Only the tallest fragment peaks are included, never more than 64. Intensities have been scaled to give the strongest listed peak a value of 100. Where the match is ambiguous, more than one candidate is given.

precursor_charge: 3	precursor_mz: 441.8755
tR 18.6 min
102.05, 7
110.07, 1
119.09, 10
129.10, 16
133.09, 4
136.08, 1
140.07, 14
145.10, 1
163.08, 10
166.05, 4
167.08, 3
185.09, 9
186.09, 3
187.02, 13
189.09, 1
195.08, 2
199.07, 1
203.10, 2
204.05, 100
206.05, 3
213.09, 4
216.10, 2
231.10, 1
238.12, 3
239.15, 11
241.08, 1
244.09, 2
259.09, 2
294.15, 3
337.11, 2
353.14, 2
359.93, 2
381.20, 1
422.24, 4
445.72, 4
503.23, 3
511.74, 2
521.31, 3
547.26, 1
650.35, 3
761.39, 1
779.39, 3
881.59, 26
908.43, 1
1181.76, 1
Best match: ETANEEEVKKM(ox) (confidence 0.99)
Formula: C53H90N14O23S
Precursor mass error: +1.7 ppm
Intensity explained: 16%
Backbone bonds with an ion: 9 of 10
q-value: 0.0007
Peak annotations:
102.05, 7 = a1
110.07, 1 = unknown
119.09, 10 = unknown
129.10, 16 = unknown
133.09, 4 = unknown
136.08, 1 = unknown
140.07, 14 = unknown
145.10, 1 = unknown
163.08, 10 = unknown
166.05, 4 = y1
167.08, 3 = unknown
185.09, 9 = unknown
186.09, 3 = unknown
187.02, 13 = unknown
189.09, 1 = unknown
195.08, 2 = unknown
199.07, 1 = unknown
203.10, 2 = a2
204.05, 100 = unknown
206.05, 3 = unknown
213.09, 4 = b2-H2O
216.10, 2 = unknown
231.10, 1 = b2
238.12, 3 = unknown
239.15, 11 = unknown
241.08, 1 = unknown
244.09, 2 = unknown
259.09, 2 = unknown
294.15, 3 = y2
337.11, 2 = unknown
353.14, 2 = unknown
359.93, 2 = unknown
381.20, 1 = y6-H2O++
422.24, 4 = y3
445.72, 4 = y7-H2O++
503.23, 3 = y8-NH3++
511.74, 2 = y8++
521.31, 3 = y4
547.26, 1 = y9++
650.35, 3 = y5
761.39, 1 = y6-H2O
779.39, 3 = y6
881.59, 26 = unknown
908.43, 1 = y7
1181.76, 1 = unknown

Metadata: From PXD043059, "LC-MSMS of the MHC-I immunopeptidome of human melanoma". Species sampled: Homo sapiens. Sample details: extract: MHC class I immunoprecipitated peptides. The workflow contained no protease digestion step. Instrument of acquisition: orbitrap.